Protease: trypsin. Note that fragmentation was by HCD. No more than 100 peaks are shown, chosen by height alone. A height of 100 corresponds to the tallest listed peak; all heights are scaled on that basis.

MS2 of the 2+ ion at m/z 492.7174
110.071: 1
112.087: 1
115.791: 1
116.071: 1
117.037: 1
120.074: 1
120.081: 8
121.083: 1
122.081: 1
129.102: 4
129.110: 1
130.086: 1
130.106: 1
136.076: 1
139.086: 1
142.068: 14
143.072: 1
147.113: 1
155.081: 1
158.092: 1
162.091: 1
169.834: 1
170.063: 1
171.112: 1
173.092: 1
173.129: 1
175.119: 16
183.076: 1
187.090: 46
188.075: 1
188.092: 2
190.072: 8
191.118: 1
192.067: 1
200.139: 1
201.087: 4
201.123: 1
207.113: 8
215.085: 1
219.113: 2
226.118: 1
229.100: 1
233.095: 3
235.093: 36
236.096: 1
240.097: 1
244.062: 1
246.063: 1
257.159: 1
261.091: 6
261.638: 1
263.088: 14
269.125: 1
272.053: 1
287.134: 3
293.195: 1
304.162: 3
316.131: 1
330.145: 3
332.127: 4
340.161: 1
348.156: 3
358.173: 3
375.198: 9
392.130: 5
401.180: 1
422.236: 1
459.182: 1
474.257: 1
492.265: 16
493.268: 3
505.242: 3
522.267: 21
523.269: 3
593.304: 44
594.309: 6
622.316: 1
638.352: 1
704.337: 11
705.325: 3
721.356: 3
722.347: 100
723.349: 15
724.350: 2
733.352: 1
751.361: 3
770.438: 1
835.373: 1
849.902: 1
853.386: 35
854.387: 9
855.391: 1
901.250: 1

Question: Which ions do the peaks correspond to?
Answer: 175.119 is y1+ +R, 304.162 is y2+ +Q[Deamidated], 375.198 is y3+ +A, 522.267 is y4+ +F, 261.638 is y4++, 593.304 is y5+ +A, 722.347 is y6+ +E, 853.386 is y7+ +M, 263.088 is b2+ +MM, 392.130 is b3+ +E, 158.092 is y1-NH3+, 287.134 is y2-NH3+, 358.173 is y3-NH3+, 505.242 is y4-NH3+, 704.337 is y6-H2O+, 705.325 is y6-NH3+, 835.373 is y7-H2O+, 235.093 is a2+, 173.092 is int(EA-CO), 183.076 is int(EA-H2O), 191.118 is int(AF-CO), 201.087 is int(EA), 219.113 is int(AF), 233.095 is int(ME-CO), 261.091 is int(ME), 330.145 is int(EAF-H2O), 332.127 is int(MEA), 348.156 is int(EAF), 112.087 is imm(R-NH3), 120.081 is imm(F), 121.083 is imm(F) 13C, 236.096 is a2+ 13C, 523.269 is y4+ 13C, 594.309 is y5+ 13C, 723.349 is y6+ 13C, 724.350 is y6+ 13C2, 854.387 is y7+ 13C, 855.391 is y7+ 13C2

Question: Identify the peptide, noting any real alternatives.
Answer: MMEAFAQ[Deamidated]R
Confidence: confident, 99%

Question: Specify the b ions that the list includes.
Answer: b2 and b3.

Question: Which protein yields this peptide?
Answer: Cytohesin-1 (CYTH1, Q15438), residues 164 to 171 (not unique: other genes encoding it, 1).

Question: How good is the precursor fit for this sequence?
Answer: -0.2 ppm, based on a calculated m/z of 492.7175.